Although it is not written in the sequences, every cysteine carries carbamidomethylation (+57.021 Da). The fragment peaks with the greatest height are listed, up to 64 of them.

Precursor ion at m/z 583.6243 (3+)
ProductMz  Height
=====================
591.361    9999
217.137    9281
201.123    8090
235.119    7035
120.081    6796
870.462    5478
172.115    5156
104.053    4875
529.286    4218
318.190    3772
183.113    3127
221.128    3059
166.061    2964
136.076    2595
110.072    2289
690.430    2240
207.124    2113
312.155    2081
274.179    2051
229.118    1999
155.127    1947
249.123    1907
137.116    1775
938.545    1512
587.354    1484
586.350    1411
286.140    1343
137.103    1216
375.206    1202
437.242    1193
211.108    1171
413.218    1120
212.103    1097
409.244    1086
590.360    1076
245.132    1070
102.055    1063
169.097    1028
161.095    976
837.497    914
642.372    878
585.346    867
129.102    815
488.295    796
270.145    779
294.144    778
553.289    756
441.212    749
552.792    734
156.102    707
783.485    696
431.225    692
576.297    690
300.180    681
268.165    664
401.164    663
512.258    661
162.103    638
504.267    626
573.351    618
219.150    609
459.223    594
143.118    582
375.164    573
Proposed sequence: MLDGLDPHPMLPNYK(+8.01)
Match confidence: firm
Competing matches: -
Modified residues: a heavy SILAC label on K15; Elemental formula: C72[13C]6H121N17[15N]2O22S2; Precursor mass error: -0.4 ppm; Intensity explained: 34%; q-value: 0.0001; Precursor neutral mass: 1747.851 Da; Residues whose order the peaks leave open: M1-L2, D3-D6, P9-M10, P12-N13
Peak labels: 217.137: a2 | 870.462: y7 | 104.053: M immonium | 529.286: y4 | 318.190: y2 | 136.076: Y immonium | 110.072: H immonium | 155.127: y1 | 137.116: y1-H2O | 286.140: internal LDG | 245.132: b2 | 642.372: y5 | 553.289: y9++ isotope | 552.792: y9++ | 576.297: internal PHPML | 300.180: y2-H2O | 401.164: internal DGLD | 512.258: b5-H2O | 504.267: y8++ | 375.164: internal PNY

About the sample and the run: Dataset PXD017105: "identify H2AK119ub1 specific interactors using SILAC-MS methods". Sample: Homo sapiens. Recorded for this sample: strain: HEK293T; material: nuclear extract pull-down; extract: mononucleosome pull-down, in-gel digest; bait: H2AK119ub1 mononucleosome and unmodified H2A mononucleosome mixed. For digestion, trypsin was used. Instrument: Q Exactive, HCD.